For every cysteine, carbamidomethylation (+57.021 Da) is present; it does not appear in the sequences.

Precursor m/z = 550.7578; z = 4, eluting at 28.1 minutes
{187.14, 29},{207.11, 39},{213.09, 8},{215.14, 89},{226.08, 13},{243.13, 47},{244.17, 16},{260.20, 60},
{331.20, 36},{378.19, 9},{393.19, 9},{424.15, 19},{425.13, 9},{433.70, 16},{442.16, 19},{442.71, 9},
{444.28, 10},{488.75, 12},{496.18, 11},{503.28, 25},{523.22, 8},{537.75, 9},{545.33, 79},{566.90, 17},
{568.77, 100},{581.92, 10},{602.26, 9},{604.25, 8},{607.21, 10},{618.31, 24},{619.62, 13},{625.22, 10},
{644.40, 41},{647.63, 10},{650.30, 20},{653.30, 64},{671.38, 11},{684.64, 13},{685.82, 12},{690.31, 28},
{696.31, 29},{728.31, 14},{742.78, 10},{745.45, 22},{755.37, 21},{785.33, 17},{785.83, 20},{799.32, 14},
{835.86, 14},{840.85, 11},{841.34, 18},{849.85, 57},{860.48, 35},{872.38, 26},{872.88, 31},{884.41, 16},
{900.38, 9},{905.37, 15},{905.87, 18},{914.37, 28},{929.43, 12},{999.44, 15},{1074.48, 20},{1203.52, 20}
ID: IETLYRHCQDEHDNEIK
Assignment confidence: 99%
Modifications: only the fixed ones; Chemical formula: C92H142N28O33S; From protein: E3 SUMO-protein ligase ZNF451 (ZNF451, Q9Y4E5); Taxon: Homo sapiens; Observed mass: 2199.002 Da
Fragment ions: 215.14 a2, 653.30 y15+++, 260.20 y2, 243.13 b2, 872.88 y13++ iso1, 696.31 y16+++, 872.38 y13++, 503.28 y4, 618.31 y5, 755.37 y6, 433.70 y7-H2O++, 884.41 y7, 999.44 y8, 619.62 y14+++, 496.18 EHDN internal, 581.92 y13+++, 442.71 y7++, 378.19 y6++

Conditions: Sample from Homo sapiens. The digest was prepared with trypsin. Fragmentation type: HCD.